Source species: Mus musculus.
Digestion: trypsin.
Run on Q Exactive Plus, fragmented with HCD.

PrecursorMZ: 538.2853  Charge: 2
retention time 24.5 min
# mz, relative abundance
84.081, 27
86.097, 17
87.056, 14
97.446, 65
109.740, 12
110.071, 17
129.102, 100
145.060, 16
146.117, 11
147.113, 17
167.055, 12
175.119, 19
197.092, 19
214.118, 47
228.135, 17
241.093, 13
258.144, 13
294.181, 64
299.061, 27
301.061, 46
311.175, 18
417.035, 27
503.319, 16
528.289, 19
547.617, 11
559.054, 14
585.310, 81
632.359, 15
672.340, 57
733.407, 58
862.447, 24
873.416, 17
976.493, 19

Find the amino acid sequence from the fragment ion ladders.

Precursor m/z 538.2853, charge 2+, neutral mass 1074.556 Da.

With water plus a proton (19.018) as the starting point, the y ladder from the C-terminus reads:
y1 147.113: +128.095 = K
y ion 503.319: +356.206 = an unread stretch
y ion 632.359: +129.040 = E
y ion 733.407: +101.048 = T
y ion 862.447: +129.040 = E
y ion 976.493: +114.046 = N
From the final y ion to the whole peptide (MH+): 99.07 = V

That gives VNETE<356.206>K; these steps do not settle the rest.

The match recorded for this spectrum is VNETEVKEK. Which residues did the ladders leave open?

Gap 356.206 -> VKE (356.206)
Total: 1074.556 Da calculated, 1074.556 Da from the precursor.

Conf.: very strong
Interpreted peaks:
- y1-H2O, 129.102
- y6, 733.407
- b2, 214.118
- Imm-K-NH3, 84.081
- y7, 862.447
- b2-NH3, 197.092
- y8, 976.493
- y1, 147.113
- y4, 503.319
- y5, 632.359
- Imm-N, 87.056
- y2-H2O, 258.144